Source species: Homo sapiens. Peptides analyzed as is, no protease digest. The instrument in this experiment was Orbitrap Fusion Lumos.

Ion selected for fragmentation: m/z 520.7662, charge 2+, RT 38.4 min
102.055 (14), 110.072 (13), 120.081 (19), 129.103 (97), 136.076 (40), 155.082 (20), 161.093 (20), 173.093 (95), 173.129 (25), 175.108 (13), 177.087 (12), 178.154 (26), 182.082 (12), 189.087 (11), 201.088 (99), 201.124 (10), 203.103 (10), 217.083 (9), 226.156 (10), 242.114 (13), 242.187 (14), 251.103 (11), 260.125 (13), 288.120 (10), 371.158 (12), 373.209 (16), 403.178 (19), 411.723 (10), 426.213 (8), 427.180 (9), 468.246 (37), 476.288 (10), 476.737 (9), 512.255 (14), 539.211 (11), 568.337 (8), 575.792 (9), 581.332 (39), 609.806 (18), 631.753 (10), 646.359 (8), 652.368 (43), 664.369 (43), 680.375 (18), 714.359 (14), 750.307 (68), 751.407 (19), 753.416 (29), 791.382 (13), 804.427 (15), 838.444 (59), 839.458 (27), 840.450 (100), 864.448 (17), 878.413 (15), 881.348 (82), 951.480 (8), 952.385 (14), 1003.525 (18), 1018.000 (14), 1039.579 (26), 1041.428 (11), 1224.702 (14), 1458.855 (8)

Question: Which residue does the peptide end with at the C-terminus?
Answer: Alanine (A)

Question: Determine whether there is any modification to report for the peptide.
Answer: The answer is no.

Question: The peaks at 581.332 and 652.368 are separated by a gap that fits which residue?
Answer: Spacing 71.036 -> alanine (A), residue mass 71.037.

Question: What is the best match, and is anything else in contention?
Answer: AESTALKYSA
Estimated probability: 0.99

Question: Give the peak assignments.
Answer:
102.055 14 Imm-E
110.072 13 n/a
120.081 19 n/a
129.103 97 n/a
136.076 40 Imm-Y
155.082 20 n/a
161.093 20 n/a
173.093 95 a(2)
173.129 25 n/a
175.108 13 n/a
177.087 12 y(2)
178.154 26 n/a
182.082 12 n/a
189.087 11 n/a
201.088 99 b(2)
201.124 10 n/a
203.103 10 n/a
217.083 9 n/a
226.156 10 n/a
242.114 13 n/a
242.187 14 n/a
251.103 11 n/a
260.125 13 a(3)
288.120 10 b(3)
371.158 12 b(4)-H2O
373.209 16 internal STAL
403.178 19 n/a
411.723 10 y(8)-H2O++
426.213 8 n/a
427.180 9 n/a
468.246 37 y(4)
476.288 10 internal ALKY
476.737 9 y(9)-NH3++
512.255 14 parent-NH3++
539.211 11 n/a
568.337 8 n/a
575.792 9 n/a
581.332 39 y(5)
609.806 18 n/a
631.753 10 n/a
646.359 8 n/a
652.368 43 y(6)
664.369 43 n/a
680.375 18 n/a
714.359 14 n/a
750.307 68 n/a
751.407 19 n/a
753.416 29 y(7)
791.382 13 n/a
804.427 15 n/a
838.444 59 n/a
839.458 27 n/a
840.450 100 y(8)
864.448 17 b(8)
878.413 15 n/a
881.348 82 n/a
951.480 8 b(9)
952.385 14 n/a
1003.525 18 n/a
1018.000 14 n/a
1039.579 26 n/a
1041.428 11 n/a
1224.702 14 n/a
1458.855 8 n/a

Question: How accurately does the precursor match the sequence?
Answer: m/z (calc) = 520.7666; error = -0.7 ppm.

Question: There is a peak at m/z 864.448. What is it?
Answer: That's b(8) at m/z 864.448, in other words the first 8 residues (AESTALKY), charge 1+.